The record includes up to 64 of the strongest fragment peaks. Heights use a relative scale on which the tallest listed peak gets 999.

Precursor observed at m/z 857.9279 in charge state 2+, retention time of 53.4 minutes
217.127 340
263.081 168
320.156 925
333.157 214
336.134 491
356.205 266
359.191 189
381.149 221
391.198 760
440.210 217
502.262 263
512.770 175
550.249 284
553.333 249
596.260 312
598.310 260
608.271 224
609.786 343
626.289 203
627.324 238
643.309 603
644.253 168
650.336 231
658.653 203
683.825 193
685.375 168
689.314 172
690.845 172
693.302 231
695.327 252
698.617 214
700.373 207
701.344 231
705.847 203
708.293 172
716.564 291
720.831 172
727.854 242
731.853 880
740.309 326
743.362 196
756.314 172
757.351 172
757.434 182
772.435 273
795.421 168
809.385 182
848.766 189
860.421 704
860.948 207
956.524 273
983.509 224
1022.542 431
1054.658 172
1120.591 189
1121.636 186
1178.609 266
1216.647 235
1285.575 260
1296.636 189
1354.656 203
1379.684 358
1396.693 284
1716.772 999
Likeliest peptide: MGFYPPPPGAPATLGLE [moderate]
Precursor neutral mass: 1713.841 Da
What each peak is:
- 336.134: b(3)+
- 1022.542: y(11)+
- 1216.647: y(13)+
- 693.302: b(6)+

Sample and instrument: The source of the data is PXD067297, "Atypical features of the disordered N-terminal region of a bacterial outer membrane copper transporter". Origin (species): Caulobacter vibrioides NA1000. Conditions of this sample: strain: NA1000; medium: PYE. The protease used was trypsin. Data acquired on timsTOF Pro.